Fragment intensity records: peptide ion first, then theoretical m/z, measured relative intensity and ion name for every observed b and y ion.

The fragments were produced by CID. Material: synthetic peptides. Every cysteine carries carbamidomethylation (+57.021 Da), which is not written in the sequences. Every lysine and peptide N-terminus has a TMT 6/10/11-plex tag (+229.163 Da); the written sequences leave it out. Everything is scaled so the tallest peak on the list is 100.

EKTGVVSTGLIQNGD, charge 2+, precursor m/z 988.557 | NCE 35
433.168 6 y4
659.336 62 y6
716.357 100 y7
772.477 64 b11++
809.454 6 y14++
817.405 18 y8
836.506 72 b12++
874.540 16 b4
893.527 80 b13++
904.437 32 y9
922.038 82 b14++
973.608 26 b5
1003.505 2 y10
1072.677 48 b6
1102.574 2 y11
1159.595 20 y12
1260.643 18 y13
1317.778 12 b9
1430.862 26 b10
1543.946 34 b11
1617.901 4 y14
1672.005 2 b12

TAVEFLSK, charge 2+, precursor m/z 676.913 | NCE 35
331.218 30 b1
376.276 34 y1
402.255 54 b2
463.308 71 y2
501.323 64 b3
576.392 45 y3
630.366 92 b4
723.460 91 y4
777.434 54 b5
852.503 100 y5
890.518 51 b6
951.571 43 y6
977.551 23 b7
1022.608 58 y7

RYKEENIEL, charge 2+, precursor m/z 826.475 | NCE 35
386.271 2 b1
518.321 12 b4++
582.843 18 b5++
617.314 2 y5
639.864 23 b6++
696.406 23 b7++
760.927 100 b8++
906.593 1 b3
1035.635 1 b4
1103.615 1 y7
1266.678 4 y8
1278.721 2 b6

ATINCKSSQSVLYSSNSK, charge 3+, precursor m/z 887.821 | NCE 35
301.207 8 b1
376.276 46 y1
402.255 12 b2
463.308 21 y2
514.285 4 y7++
515.339 12 b3
573.839 8 b6++
577.351 12 y3
607.335 4 y9++
617.355 21 b7++
629.382 12 b4
660.871 17 b8++
664.383 42 y4
724.900 54 b9++
751.415 75 y5
758.396 4 y12++
768.416 92 b10++
789.413 21 b5
817.950 100 b11++
874.492 92 b12++
914.478 71 y6
937.025 4 y13++
956.024 83 b13++
999.540 33 b14++
1017.041 25 y14++
1027.562 54 y7
1043.056 8 b15++
1074.062 25 y15++
1100.078 12 b16++
1126.631 12 y8
1130.604 12 y16++
1143.594 25 b17++
1146.671 8 b6
1181.128 33 y17++
1213.663 21 y9
1233.703 12 b7
1341.721 4 y10
1428.753 8 y11
1515.785 8 y12

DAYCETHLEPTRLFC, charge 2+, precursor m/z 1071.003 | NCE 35
345.197 26 b1
416.234 13 b2
439.201 1 y3
518.268 1 y8++
553.742 5 b7++
579.298 16 b3
595.302 5 y4
610.284 4 b8++
674.806 5 b9++
696.350 3 y5
701.843 1 y11++
723.332 5 b10++
739.328 11 b4
773.856 4 b11++
781.858 1 y12++
793.403 100 y6
851.906 43 b12++
863.390 23 y13++
868.371 37 b5
898.908 2 y14++
908.448 11 b13++
922.445 28 y7
969.419 36 b6
1035.529 43 y8
1106.477 26 b7
1172.588 21 y9
1219.562 22 b8
1273.636 21 y10
1348.604 52 b9
1402.678 5 y11
1445.657 1 b10
1546.704 4 b11
1562.709 3 y12
1725.772 3 y13
1796.809 5 y14

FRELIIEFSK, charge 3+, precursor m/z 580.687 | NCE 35
232.158 1 y2++
267.173 7 b2++
305.692 3 y3++
331.695 21 b3++
376.276 31 y1
377.239 7 b1
388.237 22 b4++
444.779 35 b5++
463.308 81 y2
483.297 3 y6++
501.321 61 b6++
533.340 1 b2
565.842 78 b7++
610.376 100 y3
639.376 42 b8++
662.382 1 b3
682.411 11 y9++
739.419 58 y4
775.466 8 b4
852.503 24 y5
888.550 24 b5
965.587 4 y6
1001.635 11 b6
1078.671 4 y7
1130.677 11 b7
1277.745 1 b8

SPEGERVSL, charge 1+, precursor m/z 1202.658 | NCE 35
414.255 2 b2
474.303 24 y4
543.298 12 b3
600.319 5 b4
603.346 2 y5
660.367 100 y6
729.362 20 b5
789.410 2 y7
885.463 38 b6
886.463 34 y8
984.531 12 b7
1071.563 27 b8